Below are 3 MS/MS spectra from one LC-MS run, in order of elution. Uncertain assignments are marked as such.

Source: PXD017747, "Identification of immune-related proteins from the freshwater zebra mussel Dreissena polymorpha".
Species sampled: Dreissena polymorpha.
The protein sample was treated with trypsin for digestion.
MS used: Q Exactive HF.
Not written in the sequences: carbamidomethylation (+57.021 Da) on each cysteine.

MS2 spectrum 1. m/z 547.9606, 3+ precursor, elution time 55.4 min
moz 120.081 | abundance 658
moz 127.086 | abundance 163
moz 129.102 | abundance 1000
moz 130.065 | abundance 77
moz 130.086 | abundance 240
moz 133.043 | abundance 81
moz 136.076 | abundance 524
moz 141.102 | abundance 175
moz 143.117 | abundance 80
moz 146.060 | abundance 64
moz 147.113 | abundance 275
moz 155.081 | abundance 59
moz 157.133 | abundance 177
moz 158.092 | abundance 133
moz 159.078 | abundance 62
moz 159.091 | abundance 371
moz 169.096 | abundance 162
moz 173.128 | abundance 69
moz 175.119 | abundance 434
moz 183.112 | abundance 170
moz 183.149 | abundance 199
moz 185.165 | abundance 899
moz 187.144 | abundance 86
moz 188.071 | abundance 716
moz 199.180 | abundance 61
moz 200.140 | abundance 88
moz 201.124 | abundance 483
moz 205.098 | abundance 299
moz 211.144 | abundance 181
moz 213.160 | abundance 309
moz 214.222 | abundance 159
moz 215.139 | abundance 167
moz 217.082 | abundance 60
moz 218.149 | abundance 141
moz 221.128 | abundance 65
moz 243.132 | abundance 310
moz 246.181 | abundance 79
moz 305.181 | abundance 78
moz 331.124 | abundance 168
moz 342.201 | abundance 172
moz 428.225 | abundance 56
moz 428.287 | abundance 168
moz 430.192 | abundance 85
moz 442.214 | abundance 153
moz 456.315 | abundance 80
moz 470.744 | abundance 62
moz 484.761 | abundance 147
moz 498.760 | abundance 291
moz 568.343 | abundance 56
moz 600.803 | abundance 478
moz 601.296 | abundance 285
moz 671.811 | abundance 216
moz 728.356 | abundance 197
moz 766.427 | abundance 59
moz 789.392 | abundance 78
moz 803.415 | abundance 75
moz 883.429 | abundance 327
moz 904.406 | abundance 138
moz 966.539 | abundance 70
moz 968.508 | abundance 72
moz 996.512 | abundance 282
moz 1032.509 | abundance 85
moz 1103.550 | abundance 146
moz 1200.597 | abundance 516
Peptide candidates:
1) VIEVPAKDREGELW isolated at M+1	0.99
Formula: C74H117N19O23; Matched intensity: 25%; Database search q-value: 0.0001; Order not fixed by the main ion series: V1-I2, R9-L13
Identified fragments:
moz 120.081 | abundance 658 | ann ?
moz 127.086 | abundance 163 | ann ?
moz 129.102 | abundance 1000 | ann ?
moz 130.065 | abundance 77 | ann ?
moz 130.086 | abundance 240 | ann ?
moz 133.043 | abundance 81 | ann ?
moz 136.076 | abundance 524 | ann ?
moz 141.102 | abundance 175 | ann ?
moz 143.117 | abundance 80 | ann ?
moz 146.060 | abundance 64 | ann ?
moz 147.113 | abundance 275 | ann ?
moz 155.081 | abundance 59 | ann ?
moz 157.133 | abundance 177 | ann ?
moz 158.092 | abundance 133 | ann ?
moz 159.078 | abundance 62 | ann ?
moz 159.091 | abundance 371 | ann immonium W
moz 169.096 | abundance 162 | ann ?
moz 173.128 | abundance 69 | ann ?
moz 175.119 | abundance 434 | ann ?
moz 183.112 | abundance 170 | ann ?
moz 183.149 | abundance 199 | ann ?
moz 185.165 | abundance 899 | ann a2
moz 187.144 | abundance 86 | ann ?
moz 188.071 | abundance 716 | ann ?
moz 199.180 | abundance 61 | ann ?
moz 200.140 | abundance 88 | ann ?
moz 201.124 | abundance 483 | ann ?
moz 205.098 | abundance 299 | ann y1
moz 211.144 | abundance 181 | ann ?
moz 213.160 | abundance 309 | ann b2
moz 214.222 | abundance 159 | ann ?
moz 215.139 | abundance 167 | ann ?
moz 217.082 | abundance 60 | ann ?
moz 218.149 | abundance 141 | ann ?
moz 221.128 | abundance 65 | ann ?
moz 243.132 | abundance 310 | ann ?
moz 246.181 | abundance 79 | ann ?
moz 305.181 | abundance 78 | ann ?
moz 331.124 | abundance 168 | ann ?
moz 342.201 | abundance 172 | ann b3
moz 428.225 | abundance 56 | ann ?
moz 428.287 | abundance 168 | ann ?
moz 430.192 | abundance 85 | ann ?
moz 442.214 | abundance 153 | ann ?
moz 456.315 | abundance 80 | ann ?
moz 470.744 | abundance 62 | ann ?
moz 484.761 | abundance 147 | ann ?
moz 498.760 | abundance 291 | ann ?
moz 568.343 | abundance 56 | ann ?
moz 600.803 | abundance 478 | ann y10++
moz 601.296 | abundance 285 | ann ?
moz 671.811 | abundance 216 | ann ?
moz 728.356 | abundance 197 | ann ?
moz 766.427 | abundance 59 | ann ?
moz 789.392 | abundance 78 | ann y6
moz 803.415 | abundance 75 | ann ?
moz 883.429 | abundance 327 | ann ?
moz 904.406 | abundance 138 | ann y7
moz 966.539 | abundance 70 | ann ?
moz 968.508 | abundance 72 | ann ?
moz 996.512 | abundance 282 | ann ?
moz 1032.509 | abundance 85 | ann y8
moz 1103.550 | abundance 146 | ann y9
moz 1200.597 | abundance 516 | ann y10

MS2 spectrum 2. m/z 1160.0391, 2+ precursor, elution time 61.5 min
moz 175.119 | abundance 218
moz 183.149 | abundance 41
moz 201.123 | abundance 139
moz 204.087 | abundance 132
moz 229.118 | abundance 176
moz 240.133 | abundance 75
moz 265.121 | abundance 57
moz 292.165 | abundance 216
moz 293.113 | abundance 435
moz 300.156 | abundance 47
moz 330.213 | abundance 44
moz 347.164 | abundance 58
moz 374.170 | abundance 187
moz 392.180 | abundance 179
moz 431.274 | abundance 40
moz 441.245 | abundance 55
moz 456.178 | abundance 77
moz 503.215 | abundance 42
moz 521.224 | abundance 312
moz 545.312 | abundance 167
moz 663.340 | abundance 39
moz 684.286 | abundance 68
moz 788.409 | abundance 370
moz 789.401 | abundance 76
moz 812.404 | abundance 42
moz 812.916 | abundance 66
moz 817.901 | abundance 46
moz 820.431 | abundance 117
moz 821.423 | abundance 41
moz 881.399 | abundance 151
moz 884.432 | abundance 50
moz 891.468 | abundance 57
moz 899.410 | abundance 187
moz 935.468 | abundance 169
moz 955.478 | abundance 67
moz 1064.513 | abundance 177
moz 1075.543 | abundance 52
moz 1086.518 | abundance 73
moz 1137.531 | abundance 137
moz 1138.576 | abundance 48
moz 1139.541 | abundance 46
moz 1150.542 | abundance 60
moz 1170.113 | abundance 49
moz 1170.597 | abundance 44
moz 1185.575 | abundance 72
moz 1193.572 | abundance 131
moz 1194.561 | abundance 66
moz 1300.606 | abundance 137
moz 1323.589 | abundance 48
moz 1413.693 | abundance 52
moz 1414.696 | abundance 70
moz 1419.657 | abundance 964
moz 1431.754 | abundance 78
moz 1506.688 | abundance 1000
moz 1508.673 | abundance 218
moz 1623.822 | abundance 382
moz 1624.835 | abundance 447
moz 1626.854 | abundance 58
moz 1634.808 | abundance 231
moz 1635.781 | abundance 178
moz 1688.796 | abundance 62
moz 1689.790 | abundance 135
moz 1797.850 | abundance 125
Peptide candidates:
1) EVYEYKSPEEEFPSGMLQR isolated at M+1	0.99
Formula: C103H152N24O35S; Matched intensity: 62%; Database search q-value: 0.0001; Order not fixed by the main ion series: E1-V2, P8-E9, P13-Q18
Identified fragments:
moz 175.119 | abundance 218 | ann y1
moz 183.149 | abundance 41 | ann ?
moz 201.123 | abundance 139 | ann a2
moz 204.087 | abundance 132 | ann ?
moz 229.118 | abundance 176 | ann b2
moz 240.133 | abundance 75 | ann ?
moz 265.121 | abundance 57 | ann YE-CO internal
moz 292.165 | abundance 216 | ann YK internal
moz 293.113 | abundance 435 | ann YE internal
moz 300.156 | abundance 47 | ann ?
moz 330.213 | abundance 44 | ann ?
moz 347.164 | abundance 58 | ann ?
moz 374.170 | abundance 187 | ann b3-H2O
moz 392.180 | abundance 179 | ann b3
moz 431.274 | abundance 40 | ann ?
moz 441.245 | abundance 55 | ann ?
moz 456.178 | abundance 77 | ann YEY internal
moz 503.215 | abundance 42 | ann b4-H2O
moz 521.224 | abundance 312 | ann b4
moz 545.312 | abundance 167 | ann ?
moz 663.340 | abundance 39 | ann ?
moz 684.286 | abundance 68 | ann b5
moz 788.409 | abundance 370 | ann y7
moz 789.401 | abundance 76 | ann ?
moz 812.404 | abundance 42 | ann ?
moz 812.916 | abundance 66 | ann ?
moz 817.901 | abundance 46 | ann y14++
moz 820.431 | abundance 117 | ann ?
moz 821.423 | abundance 41 | ann ?
moz 881.399 | abundance 151 | ann b7-H2O
moz 884.432 | abundance 50 | ann ?
moz 891.468 | abundance 57 | ann ?
moz 899.410 | abundance 187 | ann b7
moz 935.468 | abundance 169 | ann y8
moz 955.478 | abundance 67 | ann ?
moz 1064.513 | abundance 177 | ann y9
moz 1075.543 | abundance 52 | ann ?
moz 1086.518 | abundance 73 | ann y18-NH3++
moz 1137.531 | abundance 137 | ann ?
moz 1138.576 | abundance 48 | ann ?
moz 1139.541 | abundance 46 | ann ?
moz 1150.542 | abundance 60 | ann prec-H2O++
moz 1170.113 | abundance 49 | ann ?
moz 1170.597 | abundance 44 | ann ?
moz 1185.575 | abundance 72 | ann ?
moz 1193.572 | abundance 131 | ann y10
moz 1194.561 | abundance 66 | ann ?
moz 1300.606 | abundance 137 | ann ?
moz 1323.589 | abundance 48 | ann ?
moz 1413.693 | abundance 52 | ann ?
moz 1414.696 | abundance 70 | ann ?
moz 1419.657 | abundance 964 | ann y12
moz 1431.754 | abundance 78 | ann ?
moz 1506.688 | abundance 1000 | ann y13
moz 1508.673 | abundance 218 | ann ?
moz 1623.822 | abundance 382 | ann ?
moz 1624.835 | abundance 447 | ann ?
moz 1626.854 | abundance 58 | ann ?
moz 1634.808 | abundance 231 | ann y14
moz 1635.781 | abundance 178 | ann ?
moz 1688.796 | abundance 62 | ann ?
moz 1689.790 | abundance 135 | ann ?
moz 1797.850 | abundance 125 | ann y15

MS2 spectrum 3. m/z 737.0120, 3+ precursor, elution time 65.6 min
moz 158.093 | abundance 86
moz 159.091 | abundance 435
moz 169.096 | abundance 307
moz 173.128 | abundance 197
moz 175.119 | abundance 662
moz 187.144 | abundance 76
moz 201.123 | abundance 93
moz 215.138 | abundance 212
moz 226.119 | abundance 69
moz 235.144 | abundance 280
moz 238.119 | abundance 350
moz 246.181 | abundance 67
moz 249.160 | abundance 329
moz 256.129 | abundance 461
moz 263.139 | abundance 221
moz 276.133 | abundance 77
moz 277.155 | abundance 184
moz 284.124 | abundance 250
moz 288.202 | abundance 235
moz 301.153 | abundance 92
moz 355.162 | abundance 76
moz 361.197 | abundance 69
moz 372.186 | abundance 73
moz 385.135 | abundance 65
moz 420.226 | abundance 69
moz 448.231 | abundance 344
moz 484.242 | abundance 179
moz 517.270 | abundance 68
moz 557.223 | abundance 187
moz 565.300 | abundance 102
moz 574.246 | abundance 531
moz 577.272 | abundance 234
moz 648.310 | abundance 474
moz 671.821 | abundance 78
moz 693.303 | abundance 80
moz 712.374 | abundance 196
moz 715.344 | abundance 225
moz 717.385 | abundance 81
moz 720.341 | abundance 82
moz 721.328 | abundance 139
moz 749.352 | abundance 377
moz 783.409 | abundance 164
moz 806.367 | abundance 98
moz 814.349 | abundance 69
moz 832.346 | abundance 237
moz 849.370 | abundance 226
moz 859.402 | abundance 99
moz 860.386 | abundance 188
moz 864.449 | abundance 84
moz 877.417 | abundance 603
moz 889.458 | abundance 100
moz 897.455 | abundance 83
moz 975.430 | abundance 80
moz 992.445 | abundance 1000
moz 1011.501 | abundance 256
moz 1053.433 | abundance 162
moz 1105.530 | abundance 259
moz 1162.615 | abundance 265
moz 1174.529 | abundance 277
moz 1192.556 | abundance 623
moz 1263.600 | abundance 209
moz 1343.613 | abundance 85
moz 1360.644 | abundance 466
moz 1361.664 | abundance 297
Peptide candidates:
1) [Carbamyl]-KEASDFQPASIDQTAESWR	0.80
2) K[Carbamyl]EASDFQPASIDQTAESWR	0.10
Positional isomers that this scan does not fully resolve.
Identified fragments for the first candidate:
moz 158.093 | abundance 86 | ann y1-NH3
moz 159.091 | abundance 435 | ann immonium W
moz 169.096 | abundance 307 | ann PA internal
moz 173.128 | abundance 197 | ann SI-CO internal
moz 175.119 | abundance 662 | ann y1
moz 187.144 | abundance 76 | ann ?
moz 201.123 | abundance 93 | ann SI internal
moz 215.138 | abundance 212 | ann ?
moz 226.119 | abundance 69 | ann QP internal
moz 235.144 | abundance 280 | ann ?
moz 238.119 | abundance 350 | ann PAS-H2O internal
moz 246.181 | abundance 67 | ann ?
moz 249.160 | abundance 329 | ann ?
moz 256.129 | abundance 461 | ann PAS internal
moz 263.139 | abundance 221 | ann ?
moz 276.133 | abundance 77 | ann FQ internal
moz 277.155 | abundance 184 | ann ?
moz 284.124 | abundance 250 | ann b2-NH3
moz 288.202 | abundance 235 | ann ?
moz 301.153 | abundance 92 | ann b2
moz 355.162 | abundance 76 | ann b3-NH3
moz 361.197 | abundance 69 | ann y2
moz 372.186 | abundance 73 | ann b3
moz 385.135 | abundance 65 | ann ?
moz 420.226 | abundance 69 | ann ?
moz 448.231 | abundance 344 | ann y3
moz 484.242 | abundance 179 | ann PASID internal
moz 517.270 | abundance 68 | ann ?
moz 557.223 | abundance 187 | ann b5-NH3
moz 565.300 | abundance 102 | ann ?
moz 574.246 | abundance 531 | ann b5
moz 577.272 | abundance 234 | ann y4
moz 648.310 | abundance 474 | ann y5
moz 671.821 | abundance 78 | ann y12-H2O++
moz 693.303 | abundance 80 | ann ?
moz 712.374 | abundance 196 | ann ?
moz 715.344 | abundance 225 | ann ?
moz 717.385 | abundance 81 | ann ?
moz 720.341 | abundance 82 | ann ?
moz 721.328 | abundance 139 | ann ?
moz 749.352 | abundance 377 | ann y6
moz 783.409 | abundance 164 | ann ?
moz 806.367 | abundance 98 | ann ?
moz 814.349 | abundance 69 | ann ?
moz 832.346 | abundance 237 | ann b7-NH3
moz 849.370 | abundance 226 | ann b7
moz 859.402 | abundance 99 | ann y7-H2O
moz 860.386 | abundance 188 | ann y7-NH3
moz 864.449 | abundance 84 | ann ?
moz 877.417 | abundance 603 | ann y7
moz 889.458 | abundance 100 | ann ?
moz 897.455 | abundance 83 | ann ?
moz 975.430 | abundance 80 | ann y8-NH3
moz 992.445 | abundance 1000 | ann y8
moz 1011.501 | abundance 256 | ann ?
moz 1053.433 | abundance 162 | ann ?
moz 1105.530 | abundance 259 | ann y9
moz 1162.615 | abundance 265 | ann ?
moz 1174.529 | abundance 277 | ann y10-H2O
moz 1192.556 | abundance 623 | ann y10
moz 1263.600 | abundance 209 | ann y11
moz 1343.613 | abundance 85 | ann y12-NH3
moz 1360.644 | abundance 466 | ann y12
moz 1361.664 | abundance 297 | ann ?